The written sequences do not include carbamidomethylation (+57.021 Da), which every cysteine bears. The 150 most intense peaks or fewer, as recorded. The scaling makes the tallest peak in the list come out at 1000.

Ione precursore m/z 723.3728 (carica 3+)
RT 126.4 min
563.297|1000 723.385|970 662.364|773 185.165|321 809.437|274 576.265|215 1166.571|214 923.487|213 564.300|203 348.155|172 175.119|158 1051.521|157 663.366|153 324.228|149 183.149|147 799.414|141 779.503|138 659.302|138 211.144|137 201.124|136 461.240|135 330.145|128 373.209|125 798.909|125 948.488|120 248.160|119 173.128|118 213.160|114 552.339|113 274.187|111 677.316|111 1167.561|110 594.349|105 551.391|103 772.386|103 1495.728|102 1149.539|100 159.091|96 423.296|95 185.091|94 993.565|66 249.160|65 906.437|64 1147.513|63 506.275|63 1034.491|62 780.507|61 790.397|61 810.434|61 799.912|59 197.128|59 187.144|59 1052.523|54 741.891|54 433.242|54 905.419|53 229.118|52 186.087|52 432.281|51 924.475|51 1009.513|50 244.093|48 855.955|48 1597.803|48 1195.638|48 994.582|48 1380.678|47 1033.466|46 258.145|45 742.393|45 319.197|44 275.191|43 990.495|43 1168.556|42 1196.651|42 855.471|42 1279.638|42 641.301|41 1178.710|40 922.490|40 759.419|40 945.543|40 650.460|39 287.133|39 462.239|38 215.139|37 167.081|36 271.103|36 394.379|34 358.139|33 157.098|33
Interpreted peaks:
157.10,internal-VG
167.08,internal-PS-18
173.13,internal-SL-28
175.12,y1
183.15,internal-LP-28
185.09,internal-PS
185.17,a2
187.14,internal-TI-28
197.13,internal-TI-18
201.12,internal-SL
211.14,internal-LP
213.16,b2
215.14,internal-TI
229.12,internal-ID
244.09,internal-DQ
258.15,internal-GSL
330.15,internal-PSY-18
348.16,internal-PSY
461.24,internal-LPSY
506.28,y4
563.30,y5
564.30,y5 13C
576.27,internal-PSYID
662.36,y6
663.37,y6 13C
677.32,internal-PSYIDT
809.44,y7
810.43,y7 13C
906.44,y8-17
923.49,y8
1034.49,y9-17
1051.52,y9
1052.52,y9 13C
1149.54,y10-17
1166.57,y10
1279.64,y11
1380.68,y12
1495.73,y13
Candidates, best first:
- VLPSYIDTIDQNFVGSLMR (99%)
Formula: C97H154N24O30S
Theoretical neutral mass: 2167.0983 Da
Species: Streptococcus mutans
Neutral mass: 2167.097 Da
Order not shown by the fragments: V1-L2, P3-I6, S16-M18
Probably mixed in: KVPIIVELTGQINSSLSDIRYELATK, 4+, precursor 722.66. Ions: y2 248.16, y3 319.20, y4 432.28, b5 551.39, b6 650.46, b7 779.50, b11 1178.71, y10 1195.64

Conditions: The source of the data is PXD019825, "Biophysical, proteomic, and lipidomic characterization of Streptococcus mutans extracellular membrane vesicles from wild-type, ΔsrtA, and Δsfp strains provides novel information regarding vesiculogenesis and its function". The origin of the sample is Streptococcus mutans serotype C. Experimental condition: material: cytoplasmic membrane; medium: Terleckyj defined medium; genotype: srtA deletion. Protease used: trypsin. Recorded on Q Exactive HF.